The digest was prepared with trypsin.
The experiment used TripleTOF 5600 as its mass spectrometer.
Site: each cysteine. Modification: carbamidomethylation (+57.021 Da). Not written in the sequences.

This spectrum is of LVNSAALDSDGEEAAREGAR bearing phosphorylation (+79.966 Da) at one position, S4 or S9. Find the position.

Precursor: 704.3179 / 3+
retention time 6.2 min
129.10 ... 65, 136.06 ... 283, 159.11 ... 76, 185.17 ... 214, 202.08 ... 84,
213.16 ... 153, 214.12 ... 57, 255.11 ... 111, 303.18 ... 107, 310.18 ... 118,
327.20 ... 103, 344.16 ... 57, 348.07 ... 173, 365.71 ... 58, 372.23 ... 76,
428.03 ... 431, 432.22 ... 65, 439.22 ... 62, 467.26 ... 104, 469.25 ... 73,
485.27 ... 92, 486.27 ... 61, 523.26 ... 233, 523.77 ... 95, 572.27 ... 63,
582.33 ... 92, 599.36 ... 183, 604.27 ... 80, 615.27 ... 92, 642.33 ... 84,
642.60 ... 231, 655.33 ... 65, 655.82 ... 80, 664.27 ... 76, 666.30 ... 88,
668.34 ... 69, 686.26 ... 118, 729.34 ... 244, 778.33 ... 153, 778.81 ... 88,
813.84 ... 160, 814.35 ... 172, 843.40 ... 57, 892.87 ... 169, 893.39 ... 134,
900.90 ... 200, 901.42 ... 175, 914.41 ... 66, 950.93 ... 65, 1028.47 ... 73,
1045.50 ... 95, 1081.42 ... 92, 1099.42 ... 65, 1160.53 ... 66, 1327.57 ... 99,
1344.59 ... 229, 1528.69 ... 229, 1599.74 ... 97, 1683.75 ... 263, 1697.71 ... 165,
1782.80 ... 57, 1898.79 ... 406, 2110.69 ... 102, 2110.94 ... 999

S9 carries the modification: LVNSAALDS[+79.9663]DGEEAAREGAR. A fit to y14++ at 778.33, y15++ at 813.84 and y16 at 1697.71 is obtained with S9 and not with S4.

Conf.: confident, 99%
Ions assigned:
- y3 +GAR, 303.18
- y4 +E, 432.22
- y7++ +AAR, 365.71
- y10 +GEE, 1045.50
- y10++, 523.26
- y11 +D, 1160.53
- y12++ +S[+79.9663], 664.27
- y14++ +LD, 778.33
- y15++ +A, 813.84
- y16 +A, 1697.71
- y17++ +S, 892.87
- y18 +N, 1898.79
- b2 +LV, 213.16
- b3 +N, 327.20
- b5 +SA, 485.27
- y6-NH3, 642.33
- y10-NH3, 1028.47
- y12-H3PO4++, 615.27
- y13-H3PO4, 1344.59
- y14-H3PO4++, 729.34
- y15-H3PO4, 1528.69
- y16-H3PO4, 1599.74
- y18-H3PO4++, 900.90
- b3-NH3, 310.18
- b5-H2O, 467.26
- a2, 185.17
- parent, 2110.94
- internal-NS, 202.08
- internal-VN, 214.12
- internal-NSAA, 344.16